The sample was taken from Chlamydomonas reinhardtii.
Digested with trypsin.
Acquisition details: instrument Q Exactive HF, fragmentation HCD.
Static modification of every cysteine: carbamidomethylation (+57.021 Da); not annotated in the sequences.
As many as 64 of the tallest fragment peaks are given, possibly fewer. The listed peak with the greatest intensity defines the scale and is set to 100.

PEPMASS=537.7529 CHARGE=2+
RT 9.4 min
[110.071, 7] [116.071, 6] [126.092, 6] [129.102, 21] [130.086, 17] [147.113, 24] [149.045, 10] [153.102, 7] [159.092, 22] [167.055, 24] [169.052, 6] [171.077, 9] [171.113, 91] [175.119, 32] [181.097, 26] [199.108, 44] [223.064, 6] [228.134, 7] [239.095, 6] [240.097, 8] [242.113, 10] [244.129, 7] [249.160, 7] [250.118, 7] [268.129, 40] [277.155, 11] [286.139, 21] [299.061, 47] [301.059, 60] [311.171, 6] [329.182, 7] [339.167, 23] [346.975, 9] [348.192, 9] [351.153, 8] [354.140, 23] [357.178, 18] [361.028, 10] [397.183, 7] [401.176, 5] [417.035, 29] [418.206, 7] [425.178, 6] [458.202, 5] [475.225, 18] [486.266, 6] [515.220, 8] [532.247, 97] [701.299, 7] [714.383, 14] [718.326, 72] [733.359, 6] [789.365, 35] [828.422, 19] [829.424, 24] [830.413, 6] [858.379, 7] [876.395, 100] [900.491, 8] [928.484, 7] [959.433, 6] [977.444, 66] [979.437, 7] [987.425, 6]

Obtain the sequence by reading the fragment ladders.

Neutral mass 1073.491 Da (precursor m/z 537.7529, 2+).

The y series is read from the C-terminus and starts from water plus a proton (19.018):
y1 175.119: +156.101 = R
y? 418.206: +243.087 = maybe D + Q, or E + N, or G + W; order not shown
y? 475.225: +57.019 = G
y? 532.247: +57.022 = G
y? 718.326: +186.079 = W
y? 789.365: +71.039 = A
y? 876.395: +87.030 = S
y? 977.444: +101.049 = T
Final y -> MH+: 97.05 = P

Beginning at a proton (1.007), read the b ions from the N-terminus:
b2 199.108: +198.101 = maybe P + T; order not shown
b3 286.139: +87.031 = S
b4 357.178: +71.039 = A

From these steps alone: PTSAWGG[gap 243.087]R.

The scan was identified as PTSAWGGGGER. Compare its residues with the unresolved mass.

GGE accounts for the 243.087 gap (calc. 243.086).
Peptide mass: 1073.489 Da (calculated).

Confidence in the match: secure
Matched peaks: 159.092 [imm. W], 171.113 [a2], 175.119 [y1], 181.097 [b2-H2O], 199.108 [b2], 268.129 [b3-H2O], 286.139 [b3], 329.182 [a4], 339.167 [b4-H2O], 351.153 [y7-NH3++], 357.178 [b4], 401.176 [y4-NH3], 418.206 [y4], 458.202 [y5-NH3], 475.225 [y5], 515.220 [y6-NH3], 532.247 [y6], 701.299 [y7-NH3], 718.326 [y7], 789.365 [y8], 858.379 [y9-H2O], 876.395 [y9], 959.433 [y10-H2O], 977.444 [y10]